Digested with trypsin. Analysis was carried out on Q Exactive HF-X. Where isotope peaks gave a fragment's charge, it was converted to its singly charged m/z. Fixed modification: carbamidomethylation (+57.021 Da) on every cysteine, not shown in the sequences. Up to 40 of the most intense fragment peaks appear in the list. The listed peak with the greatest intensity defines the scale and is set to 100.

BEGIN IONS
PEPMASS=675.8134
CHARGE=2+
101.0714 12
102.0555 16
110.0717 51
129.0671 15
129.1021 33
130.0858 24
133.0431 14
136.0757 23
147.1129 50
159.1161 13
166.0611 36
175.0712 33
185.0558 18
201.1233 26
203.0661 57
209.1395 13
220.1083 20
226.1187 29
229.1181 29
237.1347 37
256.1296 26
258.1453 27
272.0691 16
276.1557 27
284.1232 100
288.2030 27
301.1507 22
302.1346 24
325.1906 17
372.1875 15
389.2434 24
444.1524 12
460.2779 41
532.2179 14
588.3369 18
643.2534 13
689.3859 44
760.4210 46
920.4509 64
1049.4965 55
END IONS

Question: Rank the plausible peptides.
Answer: DSVECATQALEK
Certainty: near certain, 99%

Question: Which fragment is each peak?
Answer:
immonium Q 101.0714
immonium E 102.0555
y1-H2O 129.1021
y1-NH3 130.0858
immonium C(cam) 133.0431
y1 147.1129
a2 175.0712
b2-H2O 185.0558
internal VE-CO 201.1233
b2 203.0661
internal VE 229.1181
y2-H2O 258.1453
y2 276.1557
b3-H2O 284.1232
internal ATQ 301.1507
b3 302.1346
internal ATQA 372.1875
y3 389.2434
y4 460.2779
y5 588.3369
y6 689.3859
y7 760.4210
y8 920.4509
y9 1049.4965

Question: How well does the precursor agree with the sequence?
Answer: Theoretical m/z = 675.8139, thus error = -0.8 ppm.

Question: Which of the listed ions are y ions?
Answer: y1, y2, y3, y4, y5, y6, y7, y8 and y9.

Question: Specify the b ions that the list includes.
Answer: b2 and b3.